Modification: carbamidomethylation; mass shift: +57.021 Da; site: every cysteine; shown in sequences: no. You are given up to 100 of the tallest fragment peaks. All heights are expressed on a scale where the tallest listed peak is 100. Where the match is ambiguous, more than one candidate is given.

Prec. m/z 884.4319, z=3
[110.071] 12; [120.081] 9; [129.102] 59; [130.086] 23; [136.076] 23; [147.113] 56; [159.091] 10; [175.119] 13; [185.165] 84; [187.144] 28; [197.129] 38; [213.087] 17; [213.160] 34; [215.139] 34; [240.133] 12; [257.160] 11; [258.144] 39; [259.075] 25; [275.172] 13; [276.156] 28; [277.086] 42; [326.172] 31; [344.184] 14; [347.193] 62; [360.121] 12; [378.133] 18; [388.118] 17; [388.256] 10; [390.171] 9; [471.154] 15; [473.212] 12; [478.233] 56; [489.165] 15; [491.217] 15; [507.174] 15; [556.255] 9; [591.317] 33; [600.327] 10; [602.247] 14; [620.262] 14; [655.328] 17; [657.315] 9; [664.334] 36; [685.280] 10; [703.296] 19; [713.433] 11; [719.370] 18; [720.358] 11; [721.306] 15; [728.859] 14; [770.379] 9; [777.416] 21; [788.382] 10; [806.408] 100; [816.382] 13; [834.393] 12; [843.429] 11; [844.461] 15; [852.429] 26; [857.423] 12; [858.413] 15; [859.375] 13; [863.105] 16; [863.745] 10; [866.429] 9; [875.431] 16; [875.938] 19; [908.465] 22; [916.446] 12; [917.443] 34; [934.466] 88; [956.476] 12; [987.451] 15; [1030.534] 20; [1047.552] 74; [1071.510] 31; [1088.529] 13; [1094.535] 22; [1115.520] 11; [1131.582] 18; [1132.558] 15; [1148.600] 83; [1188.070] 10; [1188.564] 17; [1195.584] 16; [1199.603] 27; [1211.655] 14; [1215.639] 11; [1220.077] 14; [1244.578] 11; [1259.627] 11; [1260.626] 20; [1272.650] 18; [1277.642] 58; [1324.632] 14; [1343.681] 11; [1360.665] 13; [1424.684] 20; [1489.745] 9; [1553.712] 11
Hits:
* VIETNRENDKQETWMLM(+15.99)ELQK (confidence 98%)
Chemical formula: C112H183N31O39S2
Monoisotopic mass: 2650.2731 Da
Precursor mass error: +0.3 ppm
Backbone bonds with an ion: 13 of 20
Organism: Homo sapiens
Precursor neutral mass: 2650.274 Da
Stretches of unproven order: V1-I2, E3-N8, M17-E18
Peak assignments:
y1-H2O 129.102
y1-NH3 130.086
y1 147.113
W immonium 159.091
a2 185.165
b2 213.160
y2-H2O 257.160
y2-NH3 258.144
y2 275.172
internal-IET-H2O 326.172
internal-IET 344.184
y3 388.256
internal-LM(+15.99)E 390.171
b11-H2O²⁺ 655.328
y5 664.334
b12²⁺ 728.859
b13-H2O²⁺ 770.379
y6 777.416
y7-CH4SO 844.461
precursor-CH4SO³⁺ 863.105
y7 908.465
b8 956.476
y8-CH4SO 1030.534
b9 1071.510
y8 1094.535
y9-CH4SO 1131.582
y19-CH4SO²⁺ 1188.070
y19-CH4SO²⁺+i 1188.564
y9 1195.584
b10 1199.603
y19²⁺ 1220.077
b20-NH3²⁺ 1244.578
y10-CH4SO 1260.626
y10 1324.632

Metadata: The sample comes from Homo sapiens. Sample conditions: material: integrin adhesion complexes from keratinocytes; time: 72 h culture; extract: DTBP-crosslinked integrin adhesion complex isolation, in-gel trypsin digestion. For digestion, trypsin was used. Source instrument: Q Exactive HF.